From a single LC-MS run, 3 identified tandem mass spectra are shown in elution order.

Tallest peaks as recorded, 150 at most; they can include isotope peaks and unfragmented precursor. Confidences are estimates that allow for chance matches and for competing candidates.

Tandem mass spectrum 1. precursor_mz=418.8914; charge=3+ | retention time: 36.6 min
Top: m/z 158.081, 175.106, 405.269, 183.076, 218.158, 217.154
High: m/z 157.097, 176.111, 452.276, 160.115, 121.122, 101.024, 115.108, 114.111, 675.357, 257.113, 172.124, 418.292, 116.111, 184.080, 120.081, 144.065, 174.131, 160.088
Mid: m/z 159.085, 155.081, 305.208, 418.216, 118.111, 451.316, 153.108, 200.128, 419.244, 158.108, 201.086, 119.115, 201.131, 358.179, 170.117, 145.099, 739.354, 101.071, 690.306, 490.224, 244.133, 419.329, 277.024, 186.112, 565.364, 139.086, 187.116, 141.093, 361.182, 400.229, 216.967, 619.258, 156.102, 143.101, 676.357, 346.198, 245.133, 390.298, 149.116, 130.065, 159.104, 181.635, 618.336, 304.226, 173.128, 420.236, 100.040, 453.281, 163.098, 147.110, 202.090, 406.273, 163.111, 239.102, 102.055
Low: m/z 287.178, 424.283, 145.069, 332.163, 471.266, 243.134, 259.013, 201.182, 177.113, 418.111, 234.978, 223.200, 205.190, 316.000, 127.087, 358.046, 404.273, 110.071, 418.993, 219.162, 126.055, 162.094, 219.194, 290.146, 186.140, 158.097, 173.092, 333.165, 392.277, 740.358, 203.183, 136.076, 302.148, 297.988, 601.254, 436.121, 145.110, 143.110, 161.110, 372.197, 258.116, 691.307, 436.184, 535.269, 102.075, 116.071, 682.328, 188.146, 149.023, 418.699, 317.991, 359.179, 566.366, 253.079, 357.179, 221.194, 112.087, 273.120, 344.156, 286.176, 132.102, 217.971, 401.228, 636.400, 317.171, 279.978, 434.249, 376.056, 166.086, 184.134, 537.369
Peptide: (itraq8)-FLAEEADR
Confidence: very likely
Molecular formula: C48[13C]7H87N14[15N]O18
Mass error: -2.8 ppm
Fragment annotation:
b(1)	452.276
tag reporter	121.122
tag reporter	115.108
tag reporter	114.111
tag reporter	116.111
tag reporter	118.111
tag reporter	119.115
y(6)	690.306
y(4)	490.224
b(2)	565.364
y(3)	361.182
b(1) M+1	453.281
E immonium	102.055
a(1)	424.283
y(2)	290.146
y(5)-H2O	601.254
y(6) M+1	691.307
b(2) M+1	566.366
R-NH3 immonium	112.087
y(2)-NH3	273.120
y(3)-NH3	344.156
b(3)	636.400
a(2)	537.369

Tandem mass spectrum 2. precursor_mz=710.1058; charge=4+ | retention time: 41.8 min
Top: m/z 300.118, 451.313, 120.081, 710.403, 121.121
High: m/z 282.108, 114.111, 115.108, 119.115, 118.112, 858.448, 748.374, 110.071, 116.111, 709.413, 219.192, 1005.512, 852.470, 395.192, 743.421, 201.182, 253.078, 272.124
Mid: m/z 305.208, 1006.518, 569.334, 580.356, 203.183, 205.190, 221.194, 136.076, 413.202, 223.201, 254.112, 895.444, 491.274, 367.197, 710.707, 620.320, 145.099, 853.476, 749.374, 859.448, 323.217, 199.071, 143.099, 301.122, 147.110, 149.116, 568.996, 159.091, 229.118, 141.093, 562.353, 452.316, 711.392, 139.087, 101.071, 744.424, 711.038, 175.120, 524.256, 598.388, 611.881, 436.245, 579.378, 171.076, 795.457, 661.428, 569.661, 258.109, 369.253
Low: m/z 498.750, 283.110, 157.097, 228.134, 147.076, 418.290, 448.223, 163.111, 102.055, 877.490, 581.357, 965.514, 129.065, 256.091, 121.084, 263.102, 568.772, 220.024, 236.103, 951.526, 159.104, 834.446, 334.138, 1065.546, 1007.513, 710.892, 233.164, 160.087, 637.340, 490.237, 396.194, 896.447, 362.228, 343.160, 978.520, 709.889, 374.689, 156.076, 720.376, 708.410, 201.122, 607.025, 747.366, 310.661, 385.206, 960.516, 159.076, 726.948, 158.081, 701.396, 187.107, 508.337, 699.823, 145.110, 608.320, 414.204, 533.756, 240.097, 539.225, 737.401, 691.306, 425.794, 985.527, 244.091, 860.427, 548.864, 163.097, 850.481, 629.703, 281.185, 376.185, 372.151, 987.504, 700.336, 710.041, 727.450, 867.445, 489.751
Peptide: (itraq8)-GEEQFTSAFDVQENVGSEQK(itraq8)
Confidence: near certain
Molecular formula: C108[13C]14H189N31[15N]2O44
Mass error: -1.3 ppm
Fragment annotation:
y(1)	451.313
tag reporter	121.121
tag reporter	114.111
tag reporter	115.108
tag reporter	119.115
tag reporter	118.112
b(4)	748.374
tag reporter	116.111
y(5)	852.470
b(5)	895.444
b(2)	491.274
b(3)	620.320
y(5) M+1	853.476
b(4) M+1	749.374
y(2)-NH3	562.353
y(1) M+1	452.316
Q immonium	101.071
y(2)	579.378
y(4)	795.457
E immonium	102.055
y(6)	951.526
y(5)-H2O	834.446
b(5) M+1	896.447
b(1)	362.228
a(4)	720.376
y(3)	708.410
a(5)	867.445

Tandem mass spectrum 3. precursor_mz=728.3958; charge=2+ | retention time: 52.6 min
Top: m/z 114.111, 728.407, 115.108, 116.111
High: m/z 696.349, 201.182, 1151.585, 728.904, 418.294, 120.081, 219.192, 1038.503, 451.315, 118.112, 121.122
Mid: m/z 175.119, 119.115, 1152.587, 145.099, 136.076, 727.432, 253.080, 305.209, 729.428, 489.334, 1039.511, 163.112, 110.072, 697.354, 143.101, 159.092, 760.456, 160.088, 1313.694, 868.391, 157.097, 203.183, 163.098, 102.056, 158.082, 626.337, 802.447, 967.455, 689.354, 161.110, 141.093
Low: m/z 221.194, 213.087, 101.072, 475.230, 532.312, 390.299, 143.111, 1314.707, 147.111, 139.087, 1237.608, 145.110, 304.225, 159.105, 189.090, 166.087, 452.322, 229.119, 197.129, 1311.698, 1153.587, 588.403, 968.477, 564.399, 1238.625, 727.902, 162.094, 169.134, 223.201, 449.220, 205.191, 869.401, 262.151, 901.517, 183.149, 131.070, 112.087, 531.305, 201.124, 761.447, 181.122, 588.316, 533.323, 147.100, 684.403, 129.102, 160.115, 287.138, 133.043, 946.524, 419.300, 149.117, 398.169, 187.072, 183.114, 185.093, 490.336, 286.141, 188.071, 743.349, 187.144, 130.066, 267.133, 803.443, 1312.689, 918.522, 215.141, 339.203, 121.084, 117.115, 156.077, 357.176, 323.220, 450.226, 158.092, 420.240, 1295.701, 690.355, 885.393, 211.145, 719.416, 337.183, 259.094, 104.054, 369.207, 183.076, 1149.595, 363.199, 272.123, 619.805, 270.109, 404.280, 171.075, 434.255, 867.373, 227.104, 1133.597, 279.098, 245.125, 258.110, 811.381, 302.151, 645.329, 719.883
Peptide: (itraq8)-LAVGDWFTSR
Confidence: near certain
Molecular formula: C60[13C]7H102N17[15N]O18
Mass error: -3.7 ppm
Fragment annotation:
tag reporter	114.111
tag reporter	115.108
tag reporter	116.111
y(5)	696.349
b(1)	418.294
y(9)	1038.503
tag reporter	118.112
tag reporter	121.122
y(1)	175.119
tag reporter	119.115
b(2)	489.334
y(9) M+1	1039.511
y(5) M+1	697.354
W immonium	159.092
b(5)	760.456
y(7)	868.391
y(8)	967.455
y(8)-H2O^2	475.230
a(1)	390.299
b(3)	588.403
y(7) M+1	869.401
y(2)	262.151
R-NH3 immonium	112.087
b(6)	946.524
b(1) M+1	419.300
b(2) M+1	490.336
tag reporter	117.115
y(1)-NH3	158.092
y(3)	363.199
internal-VGD	272.123
y(2)-NH3	245.125
y(6)	811.381
precursor-NH3^2	719.883

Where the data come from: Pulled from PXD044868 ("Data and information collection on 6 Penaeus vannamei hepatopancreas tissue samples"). Species of origin: Penaeus vannamei. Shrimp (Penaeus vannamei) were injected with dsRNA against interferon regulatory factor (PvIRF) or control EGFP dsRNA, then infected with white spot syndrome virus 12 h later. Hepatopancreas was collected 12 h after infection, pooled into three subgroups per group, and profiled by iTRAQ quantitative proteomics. Recorded for this sample: material: hepatopancreas; treatment: white spot syndrome virus infection; time: 12 h post infection. The proteins underwent trypsin digestion. Instrument = Q Exactive HF.